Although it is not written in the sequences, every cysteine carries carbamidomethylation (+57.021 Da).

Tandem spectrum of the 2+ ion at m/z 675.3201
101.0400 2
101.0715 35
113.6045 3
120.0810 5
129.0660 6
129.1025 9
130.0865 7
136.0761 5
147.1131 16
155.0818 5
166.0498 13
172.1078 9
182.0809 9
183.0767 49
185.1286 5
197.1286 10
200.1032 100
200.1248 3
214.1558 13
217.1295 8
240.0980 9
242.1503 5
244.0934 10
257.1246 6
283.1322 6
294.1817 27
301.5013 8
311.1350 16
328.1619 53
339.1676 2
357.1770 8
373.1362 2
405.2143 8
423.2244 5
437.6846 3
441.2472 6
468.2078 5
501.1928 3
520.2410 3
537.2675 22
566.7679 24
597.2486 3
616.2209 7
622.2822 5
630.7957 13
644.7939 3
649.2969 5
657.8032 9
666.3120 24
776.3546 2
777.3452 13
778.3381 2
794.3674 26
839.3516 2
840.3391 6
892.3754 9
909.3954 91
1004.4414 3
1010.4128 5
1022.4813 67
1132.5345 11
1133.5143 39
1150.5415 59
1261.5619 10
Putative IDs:
#1 AQQIDQENEFK [very high]
Molecular formula: C57H88N16O22 | Cleavages seen: 9 of 10 | Observed mass: 1348.626 Da
Identified fragments: 101.0715 immonium Q, 120.0810 immonium F, 129.1025 y1-H2O, 130.0865 y1-NH3, 147.1131 y1, 172.1078 a2, 183.0767 b2-NH3, 200.1032 b2, 214.1558 int(QI-CO), 242.1503 int(QI), 244.0934 int(DQ), 257.1246 int(QQ), 294.1817 y2, 311.1350 b3-NH3, 328.1619 b3, 357.1770 int(QID), 373.1362 int(DQE), 405.2143 y3-H2O, 423.2244 y3, 441.2472 b4, 501.1928 int(QENE), 520.2410 y4-NH3, 537.2675 y4, 566.7679 y9-H2O²⁺, 630.7957 y10-H2O²⁺, 666.3120 y5, 776.3546 y6-H2O, 777.3452 y6-NH3, 794.3674 y6, 892.3754 y7-NH3, 909.3954 y7, 1022.4813 y8, 1132.5345 y9-H2O, 1133.5143 y9-NH3, 1150.5415 y9, 1261.5619 y10-NH3

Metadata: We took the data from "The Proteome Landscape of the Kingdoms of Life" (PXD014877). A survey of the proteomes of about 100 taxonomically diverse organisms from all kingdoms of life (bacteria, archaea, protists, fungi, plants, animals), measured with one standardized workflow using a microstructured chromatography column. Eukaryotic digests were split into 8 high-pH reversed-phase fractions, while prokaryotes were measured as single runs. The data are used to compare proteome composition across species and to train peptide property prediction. Experimental condition: organism: Gallus gallus; fraction: high-pH fraction 7. Digestion was done with trypsin. Fragmentation by HCD; spectra measured on Q Exactive.